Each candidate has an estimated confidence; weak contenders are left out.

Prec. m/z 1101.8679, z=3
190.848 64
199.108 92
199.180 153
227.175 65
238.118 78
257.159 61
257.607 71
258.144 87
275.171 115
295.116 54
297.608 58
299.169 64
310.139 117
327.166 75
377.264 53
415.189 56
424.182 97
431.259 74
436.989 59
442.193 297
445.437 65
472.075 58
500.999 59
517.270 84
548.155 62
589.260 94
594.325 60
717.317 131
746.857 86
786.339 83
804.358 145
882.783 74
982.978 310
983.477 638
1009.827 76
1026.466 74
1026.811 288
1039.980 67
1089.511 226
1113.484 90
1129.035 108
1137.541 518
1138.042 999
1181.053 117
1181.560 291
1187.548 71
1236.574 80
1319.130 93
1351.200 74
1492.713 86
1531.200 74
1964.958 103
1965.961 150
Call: LIPTGADFQSPPDPFIDEGARDNAANYGVQK
Chance of being right: 90%
Modifications: none
Monoisotopic mass: 3302.5844 Da
Error: -0.8 ppm
Share of listed intensity explained: 66%
Bonds covered: 9 of 30
Fragment ions: 1138.042: y21++ 13C, 983.477: y18++ 13C, 1137.541: y21++, 982.978: y18++, 442.193: int(PTGAD), 1181.560: y22++ 13C, 199.180: a2+, 1965.961: y18+ 13C, 804.358: y15++, 310.139: int(PPD), 1181.053: y22++, 275.171: y2+, 1129.035: y21-NH3++, 1964.958: y18+, 589.260: int(PTGADF), 258.144: y2-NH3+, 746.857: y14++, 1492.713: y14+, 1236.574: y23-NH3++, 327.166: int(PTGA), 431.259: y4+, 227.175: b2+, 257.159: y2-H2O+, 594.325: y5+

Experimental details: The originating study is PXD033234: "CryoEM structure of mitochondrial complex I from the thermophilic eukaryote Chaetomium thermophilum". Derived from Thermochaetoides thermophila. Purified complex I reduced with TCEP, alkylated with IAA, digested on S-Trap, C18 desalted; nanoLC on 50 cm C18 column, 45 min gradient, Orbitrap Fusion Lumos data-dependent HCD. Sample conditions: material: purified mitochondrial complex I. Protein digestion was performed with trypsin. Fragmentation was carried out by HCD, with Orbitrap Fusion Lumos as the instrument.